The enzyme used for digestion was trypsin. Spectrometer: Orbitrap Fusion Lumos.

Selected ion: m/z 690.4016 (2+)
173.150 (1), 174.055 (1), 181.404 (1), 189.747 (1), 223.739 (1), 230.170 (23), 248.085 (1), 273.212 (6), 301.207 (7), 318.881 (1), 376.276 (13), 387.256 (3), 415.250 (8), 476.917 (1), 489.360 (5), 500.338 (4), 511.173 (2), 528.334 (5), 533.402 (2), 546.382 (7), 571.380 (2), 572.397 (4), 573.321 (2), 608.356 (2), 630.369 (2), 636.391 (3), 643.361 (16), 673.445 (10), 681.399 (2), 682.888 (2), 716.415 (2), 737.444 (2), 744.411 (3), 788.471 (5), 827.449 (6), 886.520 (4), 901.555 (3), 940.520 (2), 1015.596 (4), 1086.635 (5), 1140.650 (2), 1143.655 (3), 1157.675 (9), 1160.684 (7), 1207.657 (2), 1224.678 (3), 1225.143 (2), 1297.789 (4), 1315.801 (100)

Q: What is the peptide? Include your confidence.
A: [+229.1629]-ANLDTM[+15.9949]IK[+229.1629], 0.99

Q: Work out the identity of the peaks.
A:
  230.17 whole tag
  643.36 b4
  376.28 y1
  673.45 y4-CH4SO
  415.25 b2
  301.21 b1
  273.21 a1
  827.45 b6-CH4SO
  528.33 b3
  489.36 y2
  788.47 y5-CH4SO
  572.40 y3-CH4SO
  1015.60 y7-CH4SO
  500.34 a3
  387.26 a2
  636.39 y3
  744.41 b5
  901.56 y6-CH4SO
  716.42 a5
  681.40 parent-H2O++
  737.44 y4

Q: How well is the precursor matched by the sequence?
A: The expected m/z is 690.4021, making the error -0.7 ppm.